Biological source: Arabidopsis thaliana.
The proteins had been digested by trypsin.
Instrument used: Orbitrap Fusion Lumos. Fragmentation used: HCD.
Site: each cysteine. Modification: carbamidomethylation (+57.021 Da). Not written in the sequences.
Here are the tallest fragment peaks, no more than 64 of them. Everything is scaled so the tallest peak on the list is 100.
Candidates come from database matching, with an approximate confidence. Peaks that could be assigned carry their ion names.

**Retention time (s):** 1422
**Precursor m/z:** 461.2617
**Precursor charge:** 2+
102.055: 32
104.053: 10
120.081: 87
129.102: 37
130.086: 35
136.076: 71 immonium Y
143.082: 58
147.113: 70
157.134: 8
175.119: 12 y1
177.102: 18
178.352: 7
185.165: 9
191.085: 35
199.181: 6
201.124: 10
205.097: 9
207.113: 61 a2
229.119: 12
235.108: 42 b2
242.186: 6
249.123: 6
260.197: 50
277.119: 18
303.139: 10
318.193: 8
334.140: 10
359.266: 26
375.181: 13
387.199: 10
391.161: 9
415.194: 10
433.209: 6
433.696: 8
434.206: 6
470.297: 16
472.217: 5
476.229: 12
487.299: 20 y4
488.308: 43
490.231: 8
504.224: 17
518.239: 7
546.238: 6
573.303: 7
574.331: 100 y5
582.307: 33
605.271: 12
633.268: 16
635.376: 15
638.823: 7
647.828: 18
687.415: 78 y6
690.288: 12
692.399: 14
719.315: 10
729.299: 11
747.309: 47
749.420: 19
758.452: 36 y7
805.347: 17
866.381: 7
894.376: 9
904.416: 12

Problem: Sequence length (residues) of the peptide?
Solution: 8 residues.

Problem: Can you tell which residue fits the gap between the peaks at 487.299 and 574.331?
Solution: The two peaks differ by 87.032; this matches serine (S), residue mass 87.032.

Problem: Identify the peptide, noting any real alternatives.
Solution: YAISAQIR
Chance of being right: 0.99
Likely interfering peptide: SMREEGGFEVIK [z=3] - y1 (147.113); y2 (260.197); y3 (359.266); b3 (375.181); y4 (488.308); b4 (504.224); b5 (633.268); y5 (635.376); b6 (690.288); y6 (692.399); b7 (747.309); y7 (749.420); b8 (894.376)